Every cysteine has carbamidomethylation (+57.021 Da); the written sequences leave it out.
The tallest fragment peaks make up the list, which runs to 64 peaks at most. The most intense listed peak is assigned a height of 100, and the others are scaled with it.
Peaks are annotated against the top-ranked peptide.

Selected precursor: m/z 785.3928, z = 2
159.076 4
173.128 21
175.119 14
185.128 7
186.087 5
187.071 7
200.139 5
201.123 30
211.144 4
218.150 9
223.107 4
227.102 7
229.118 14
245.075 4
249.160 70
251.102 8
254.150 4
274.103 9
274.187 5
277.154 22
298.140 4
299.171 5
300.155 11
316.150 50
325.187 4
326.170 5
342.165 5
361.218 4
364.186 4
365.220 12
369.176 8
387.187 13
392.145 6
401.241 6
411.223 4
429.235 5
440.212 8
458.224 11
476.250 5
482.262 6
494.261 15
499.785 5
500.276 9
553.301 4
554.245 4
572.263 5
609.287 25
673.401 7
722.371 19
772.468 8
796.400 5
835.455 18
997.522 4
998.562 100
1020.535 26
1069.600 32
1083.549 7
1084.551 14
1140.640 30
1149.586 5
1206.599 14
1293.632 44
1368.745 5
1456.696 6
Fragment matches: {"218.150": "y2", "365.220": "y3", "494.261": "y4", "609.287": "y5", "722.371": "y6", "835.455": "y7", "482.262": "y8^2", "1020.535": "y9", "1149.586": "y10", "1206.599": "y11", "1293.632": "y12", "1456.696": "y13", "277.154": "b2", "364.186": "b3", "200.139": "y2-H2O", "201.123": "y2-NH3", "476.250": "y4-H2O", "249.160": "a2", "274.103": "SGE internal", "299.171": "GQL internal", "392.145": "DEF internal"}
Ranked matches:
1) IYSGEGQLIDEFAK (confidence 0.99)
Mods: none; Chemical formula: C71H108N16O24; Explained intensity: 42%; Bonds covered: 12 of 13; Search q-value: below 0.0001; Protein: Penicillin-binding protein 1A (mrca, Q5LQA6); Observed mass: 1568.771 Da

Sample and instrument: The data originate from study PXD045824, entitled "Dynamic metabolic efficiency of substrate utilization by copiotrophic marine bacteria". Species in the dataset: Alteromonas macleodii and Ruegeria pomeroyi DSS-3. Proteins were digested with trypsin. These spectra were measured on Orbitrap Fusion.